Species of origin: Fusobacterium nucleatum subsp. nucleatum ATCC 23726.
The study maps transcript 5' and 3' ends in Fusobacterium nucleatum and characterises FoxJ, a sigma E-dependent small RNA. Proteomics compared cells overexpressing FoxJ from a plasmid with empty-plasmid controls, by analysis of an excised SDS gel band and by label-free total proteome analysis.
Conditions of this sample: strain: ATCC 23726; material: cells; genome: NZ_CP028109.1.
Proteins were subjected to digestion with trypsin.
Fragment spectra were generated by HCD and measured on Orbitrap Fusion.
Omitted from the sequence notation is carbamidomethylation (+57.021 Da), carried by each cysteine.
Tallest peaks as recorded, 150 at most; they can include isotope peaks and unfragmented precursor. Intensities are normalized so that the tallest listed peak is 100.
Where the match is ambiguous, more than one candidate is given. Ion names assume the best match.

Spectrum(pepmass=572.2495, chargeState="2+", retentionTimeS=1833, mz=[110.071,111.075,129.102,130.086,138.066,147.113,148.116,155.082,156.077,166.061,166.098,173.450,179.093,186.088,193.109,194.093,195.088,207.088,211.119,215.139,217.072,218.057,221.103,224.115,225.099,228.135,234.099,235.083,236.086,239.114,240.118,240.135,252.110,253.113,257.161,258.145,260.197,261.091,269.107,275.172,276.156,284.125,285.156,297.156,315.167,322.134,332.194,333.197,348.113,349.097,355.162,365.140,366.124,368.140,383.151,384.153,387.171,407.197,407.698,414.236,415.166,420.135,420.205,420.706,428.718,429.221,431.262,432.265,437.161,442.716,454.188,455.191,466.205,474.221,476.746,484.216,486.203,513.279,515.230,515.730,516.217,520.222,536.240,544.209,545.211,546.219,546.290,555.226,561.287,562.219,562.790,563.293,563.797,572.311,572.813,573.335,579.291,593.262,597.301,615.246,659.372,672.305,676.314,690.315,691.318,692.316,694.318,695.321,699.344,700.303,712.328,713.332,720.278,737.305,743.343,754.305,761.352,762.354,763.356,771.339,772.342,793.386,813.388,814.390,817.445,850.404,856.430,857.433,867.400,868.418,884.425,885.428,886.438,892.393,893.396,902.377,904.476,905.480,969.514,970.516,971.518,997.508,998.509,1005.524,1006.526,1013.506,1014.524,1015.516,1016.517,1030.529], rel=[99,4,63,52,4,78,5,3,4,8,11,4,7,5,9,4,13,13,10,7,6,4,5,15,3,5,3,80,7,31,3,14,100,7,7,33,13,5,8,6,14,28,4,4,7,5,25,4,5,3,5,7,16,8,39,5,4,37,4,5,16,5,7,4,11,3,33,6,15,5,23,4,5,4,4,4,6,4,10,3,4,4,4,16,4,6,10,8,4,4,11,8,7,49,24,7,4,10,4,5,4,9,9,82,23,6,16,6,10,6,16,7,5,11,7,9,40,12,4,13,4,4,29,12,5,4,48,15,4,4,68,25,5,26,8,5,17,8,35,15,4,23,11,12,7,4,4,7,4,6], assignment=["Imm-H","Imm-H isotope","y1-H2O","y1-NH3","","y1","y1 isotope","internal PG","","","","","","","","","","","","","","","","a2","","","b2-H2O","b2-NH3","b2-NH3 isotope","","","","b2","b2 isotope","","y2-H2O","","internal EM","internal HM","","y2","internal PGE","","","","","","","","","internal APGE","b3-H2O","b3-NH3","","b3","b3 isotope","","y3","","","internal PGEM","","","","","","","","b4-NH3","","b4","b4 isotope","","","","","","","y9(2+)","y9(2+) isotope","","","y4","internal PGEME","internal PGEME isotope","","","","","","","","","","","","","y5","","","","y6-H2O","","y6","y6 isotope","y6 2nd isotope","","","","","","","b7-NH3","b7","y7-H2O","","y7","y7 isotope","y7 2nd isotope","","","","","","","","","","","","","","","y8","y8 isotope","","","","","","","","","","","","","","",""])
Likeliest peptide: NHMAPGEMEK
Probability: 0.99
Alternative assignments: none close
PTMs: none; Chemical formula: C46H74N14O16S2; Monoisotopic mass: 1142.4849 Da; Mass error: -0.4 ppm; Explained intensity: 51%; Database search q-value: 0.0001; Protein match: Pyridine nucleotide-disulfide oxidoreductase (HMPREF0397_0780, D5RC45); Residues: 387-396
Apparently also in the isolation window: HTSGTIDVGQK/2 at m/z 571.79, with b2 239.11, y2 275.17, y3 332.19, y4 431.26, b5 484.22, y5 546.29, b6 597.30, y6 659.37, b7 712.33, y8 817.45, b9 868.42, y9 904.48, y10 1005.52